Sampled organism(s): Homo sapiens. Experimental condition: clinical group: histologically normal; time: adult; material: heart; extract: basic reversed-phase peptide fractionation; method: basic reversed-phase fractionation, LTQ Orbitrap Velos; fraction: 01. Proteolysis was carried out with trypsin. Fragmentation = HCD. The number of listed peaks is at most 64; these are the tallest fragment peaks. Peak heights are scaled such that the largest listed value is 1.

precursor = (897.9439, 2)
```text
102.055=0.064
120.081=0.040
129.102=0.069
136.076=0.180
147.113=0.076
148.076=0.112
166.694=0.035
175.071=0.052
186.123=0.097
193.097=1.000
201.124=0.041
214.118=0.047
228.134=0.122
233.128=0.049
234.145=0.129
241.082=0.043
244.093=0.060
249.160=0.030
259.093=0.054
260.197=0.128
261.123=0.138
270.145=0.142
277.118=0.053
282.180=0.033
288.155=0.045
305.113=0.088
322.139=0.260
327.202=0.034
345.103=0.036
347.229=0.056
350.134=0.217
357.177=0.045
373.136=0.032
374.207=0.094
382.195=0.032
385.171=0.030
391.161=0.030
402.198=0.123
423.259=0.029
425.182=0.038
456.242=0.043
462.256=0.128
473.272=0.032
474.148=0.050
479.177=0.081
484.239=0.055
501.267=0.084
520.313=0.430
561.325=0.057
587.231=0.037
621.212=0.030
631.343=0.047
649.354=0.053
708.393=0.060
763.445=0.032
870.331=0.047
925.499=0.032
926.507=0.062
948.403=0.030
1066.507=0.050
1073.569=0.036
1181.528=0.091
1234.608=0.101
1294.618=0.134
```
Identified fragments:
- 270.145: b(3)-H2O+
- 1294.618: y(11)+
- 234.145: y(2)+
- 462.256: y(4)+
- 402.198: b(4)+
- 1181.528: y(10)+
- 501.267: b(5)+
- 147.113: y(1)+
- 129.102: y(1)-H2O+
- 708.393: y(6)+
- 561.325: y(5)+
- 347.229: y(3)+
- 484.239: b(5)-NH3+
- 175.071: b(2)+
- 1066.507: y(9)+
- 474.148: internal-DDNQ(deam)
- 288.155: b(3)+
- 120.081: imm. F
- 345.103: internal-DDN
- 327.202: internal-LNV
- 473.272: a(5)+
- 391.161: internal-NQ(deam)F
- 385.171: b(4)-NH3+
Assignment: SSLNVLDDNQ(deam)FVDISK
Reliability: 50%
Runners-up: SSLNVLDDN(deam)QFVDISK, probability 50%
Localization is not certain.
Protein's organism: Homo sapiens; Neutral mass: 1793.873 Da